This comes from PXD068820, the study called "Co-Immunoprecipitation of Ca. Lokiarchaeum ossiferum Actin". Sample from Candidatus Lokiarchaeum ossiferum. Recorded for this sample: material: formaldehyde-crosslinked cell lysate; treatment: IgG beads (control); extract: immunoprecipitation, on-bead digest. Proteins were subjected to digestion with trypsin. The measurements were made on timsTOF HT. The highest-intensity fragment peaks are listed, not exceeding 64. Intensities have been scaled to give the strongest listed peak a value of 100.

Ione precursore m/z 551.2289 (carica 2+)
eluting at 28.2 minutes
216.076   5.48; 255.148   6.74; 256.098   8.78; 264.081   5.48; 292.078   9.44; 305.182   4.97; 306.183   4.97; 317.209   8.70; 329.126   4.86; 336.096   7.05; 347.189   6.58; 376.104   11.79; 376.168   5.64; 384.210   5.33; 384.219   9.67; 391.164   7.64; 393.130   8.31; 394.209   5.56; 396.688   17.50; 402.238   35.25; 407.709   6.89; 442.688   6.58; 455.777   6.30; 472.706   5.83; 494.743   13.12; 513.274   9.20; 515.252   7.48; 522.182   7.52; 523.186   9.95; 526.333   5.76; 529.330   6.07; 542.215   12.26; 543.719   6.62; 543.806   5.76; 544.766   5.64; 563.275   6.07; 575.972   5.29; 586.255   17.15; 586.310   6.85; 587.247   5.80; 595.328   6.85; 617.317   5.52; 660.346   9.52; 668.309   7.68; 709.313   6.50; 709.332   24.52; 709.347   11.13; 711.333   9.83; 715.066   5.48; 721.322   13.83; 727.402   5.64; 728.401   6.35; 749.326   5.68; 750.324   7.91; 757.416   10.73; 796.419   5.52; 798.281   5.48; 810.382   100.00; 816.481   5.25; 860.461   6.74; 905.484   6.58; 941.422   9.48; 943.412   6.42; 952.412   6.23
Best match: C[+57.0215]MTFC[+57.0215]PASK - 0.99
Elemental formula: C45H72N12O14S3
Calculated mass: 1100.4453 Da
Intensity explained: 36%
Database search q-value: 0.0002
Interpreted peaks: 264.081 a_2; 292.078 b_2; 305.182 y_3; 329.126 internal C[+57.0215]PA; 393.130 b_3; 396.688 y_7-H2O 2+; 402.238 y_4; 522.182 b_4-H2O; 709.332 y_6; 810.382 y_7; 941.422 y_8